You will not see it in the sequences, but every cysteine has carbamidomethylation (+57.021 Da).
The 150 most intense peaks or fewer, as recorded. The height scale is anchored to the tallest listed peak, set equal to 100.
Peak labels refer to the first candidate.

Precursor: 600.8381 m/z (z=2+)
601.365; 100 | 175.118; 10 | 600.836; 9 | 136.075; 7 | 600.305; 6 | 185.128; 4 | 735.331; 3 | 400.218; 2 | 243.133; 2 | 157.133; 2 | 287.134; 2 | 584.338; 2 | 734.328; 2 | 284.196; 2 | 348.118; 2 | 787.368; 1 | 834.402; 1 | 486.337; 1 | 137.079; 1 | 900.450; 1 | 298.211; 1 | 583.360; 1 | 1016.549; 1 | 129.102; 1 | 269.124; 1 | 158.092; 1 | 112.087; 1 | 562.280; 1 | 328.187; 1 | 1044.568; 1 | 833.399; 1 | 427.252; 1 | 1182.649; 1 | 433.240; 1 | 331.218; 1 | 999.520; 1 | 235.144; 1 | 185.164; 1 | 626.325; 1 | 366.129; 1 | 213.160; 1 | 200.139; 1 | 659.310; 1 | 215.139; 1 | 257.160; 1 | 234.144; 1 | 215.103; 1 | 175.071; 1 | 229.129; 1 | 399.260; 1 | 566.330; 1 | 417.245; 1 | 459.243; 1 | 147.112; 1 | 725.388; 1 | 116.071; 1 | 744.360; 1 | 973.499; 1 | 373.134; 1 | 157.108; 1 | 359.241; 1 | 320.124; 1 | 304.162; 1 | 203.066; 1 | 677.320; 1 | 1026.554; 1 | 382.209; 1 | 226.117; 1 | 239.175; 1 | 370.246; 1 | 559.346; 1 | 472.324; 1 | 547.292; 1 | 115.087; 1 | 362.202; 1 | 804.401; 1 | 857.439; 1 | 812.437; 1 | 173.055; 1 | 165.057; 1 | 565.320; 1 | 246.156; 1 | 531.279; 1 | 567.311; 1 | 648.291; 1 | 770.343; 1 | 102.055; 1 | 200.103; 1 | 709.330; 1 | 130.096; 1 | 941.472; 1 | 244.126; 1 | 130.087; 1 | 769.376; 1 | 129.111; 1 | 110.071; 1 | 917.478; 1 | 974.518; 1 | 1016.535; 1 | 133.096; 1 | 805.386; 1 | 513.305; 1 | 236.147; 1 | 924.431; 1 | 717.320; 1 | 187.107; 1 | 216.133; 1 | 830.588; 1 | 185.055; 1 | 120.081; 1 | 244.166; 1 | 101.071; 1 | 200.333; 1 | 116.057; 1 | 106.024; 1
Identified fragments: 175.118 is y1; 331.218 is y2; 547.292 is y4; 804.401 is y6; 917.478 is y7; 459.243 is y7++; 1016.549 is y8; 565.320 is y9++; 185.128 is b2; 284.196 is b3; 1026.554 is b9; 157.108 is y1-H2O; 158.092 is y1-NH3; 659.310 is y5-NH3; 787.368 is y6-NH3; 900.450 is y7-NH3; 999.520 is y8-NH3; 157.133 is a2; 600.836 is p++; 101.071 is immonium Q; 102.055 is immonium E; 112.087 is immonium R-NH3; 129.111 is immonium R
Candidate: ALVIQESERR
Probability: 99%
Molecular formula: C50H89N17O17
Calculated monoisotopic mass: 1199.6622 Da
Share of listed intensity explained: 19%
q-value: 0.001
Organism: Homo sapiens
Measured neutral mass: 1199.662 Da

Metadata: The sample was obtained from Homo sapiens. Digestion of the proteins employed trypsin. Acquired on Q Exactive. Multiply charged fragments may be listed at their singly charged m/z, since the data were charge-deconvoluted.